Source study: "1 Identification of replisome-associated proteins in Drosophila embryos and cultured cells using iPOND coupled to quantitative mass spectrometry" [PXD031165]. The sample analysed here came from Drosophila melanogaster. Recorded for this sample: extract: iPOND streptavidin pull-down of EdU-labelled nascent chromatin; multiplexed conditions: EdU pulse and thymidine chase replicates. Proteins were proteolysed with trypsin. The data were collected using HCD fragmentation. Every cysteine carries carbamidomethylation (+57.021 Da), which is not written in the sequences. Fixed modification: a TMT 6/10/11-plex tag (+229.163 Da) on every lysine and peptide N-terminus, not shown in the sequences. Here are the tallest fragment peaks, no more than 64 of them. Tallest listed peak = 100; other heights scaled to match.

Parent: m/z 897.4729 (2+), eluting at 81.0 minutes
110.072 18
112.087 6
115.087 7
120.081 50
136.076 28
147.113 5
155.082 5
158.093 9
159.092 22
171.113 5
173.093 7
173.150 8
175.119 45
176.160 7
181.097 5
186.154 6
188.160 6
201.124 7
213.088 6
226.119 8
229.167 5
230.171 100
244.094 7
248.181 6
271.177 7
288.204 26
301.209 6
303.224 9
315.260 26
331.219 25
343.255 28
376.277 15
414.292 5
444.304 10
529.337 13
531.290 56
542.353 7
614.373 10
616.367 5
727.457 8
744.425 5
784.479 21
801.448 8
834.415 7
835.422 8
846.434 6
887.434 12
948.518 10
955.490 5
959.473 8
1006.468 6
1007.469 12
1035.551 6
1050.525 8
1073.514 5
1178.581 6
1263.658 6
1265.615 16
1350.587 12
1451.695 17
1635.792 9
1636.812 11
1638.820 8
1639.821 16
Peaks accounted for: whole tag = 230.171; y5 = 531.290; F immonium = 120.081; y1 = 175.119; b1 = 343.255; y2 = 288.204; a1 = 315.260; W immonium = 159.092; y13 = 1451.695; y12 = 1265.615; b2 = 529.337; b6 = 948.518; y1-NH3 = 158.093; b5 = 801.448; y10 = 1050.525; internal-GGE = 244.094; internal-SI = 201.124; y2-NH3 = 271.177; b7 = 1035.551; b9 = 1263.658; y8 = 846.434; y11 = 1178.581; R-NH3 immonium = 112.087; b3 = 616.367; b4 = 744.425
Best hit: LWSQGFSIDGGELR
Conf.: 0.99
Calculated monoisotopic mass: 1792.9311 Da; Mass error: +0.1 ppm; Share of listed intensity explained: 57%; Bond coverage: 10 of 13; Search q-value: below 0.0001; Protein match: GH01724p (p47, Q7K3Z3); Residues: 219-232; Neutral mass: 1792.931 Da; Residues the ladder does not order: I8-D9, G10-E12